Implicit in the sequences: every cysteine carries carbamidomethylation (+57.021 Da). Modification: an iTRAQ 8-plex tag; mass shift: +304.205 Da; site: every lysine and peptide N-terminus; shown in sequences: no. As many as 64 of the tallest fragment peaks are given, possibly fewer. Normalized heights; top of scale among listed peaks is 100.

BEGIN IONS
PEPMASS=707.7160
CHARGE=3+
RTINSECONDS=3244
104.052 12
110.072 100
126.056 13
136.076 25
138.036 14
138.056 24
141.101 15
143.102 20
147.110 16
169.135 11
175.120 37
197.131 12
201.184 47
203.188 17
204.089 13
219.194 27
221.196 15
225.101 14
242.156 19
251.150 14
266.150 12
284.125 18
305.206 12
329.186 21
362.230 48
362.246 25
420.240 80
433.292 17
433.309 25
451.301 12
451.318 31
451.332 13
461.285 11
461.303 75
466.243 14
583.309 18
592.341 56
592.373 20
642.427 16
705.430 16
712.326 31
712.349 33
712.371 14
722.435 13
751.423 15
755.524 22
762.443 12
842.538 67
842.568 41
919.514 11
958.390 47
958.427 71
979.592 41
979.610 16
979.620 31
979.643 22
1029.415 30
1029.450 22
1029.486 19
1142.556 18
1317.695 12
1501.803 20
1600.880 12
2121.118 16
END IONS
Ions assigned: 175.12 (y_1) | 642.43 (y_5) | 755.52 (y_6) | 842.54 (y_7) | 979.61 (y_8) | 420.24 (b_1) | 583.31 (b_2) | 712.35 (b_3) | 958.43 (b_5) | 1029.45 (b_6) | 1142.56 (b_7) | 329.19 (SLQ internal) | 466.24 (HSLQ internal) | 104.05 (imm. M) | 110.07 (imm. H) | 136.08 (imm. Y)
Leading candidate: DYEMDAIHSLQLILR (prob. 0.99)
Calculated monoisotopic mass: 2120.1243 Da | Error: +0.9 ppm | Share of listed intensity explained: 35% | Bonds covered: 10 of 14 | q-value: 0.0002 | Observed mass: 2120.126 Da

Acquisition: Sample: Arachis hypogaea. Sample details: run type: fraction series; material: shell; extract: high-pH reversed-phase peptide fraction; itraq channels: mixed treatment conditions. The peptides come from proteins digested with trypsin. Data acquired on TripleTOF 5600.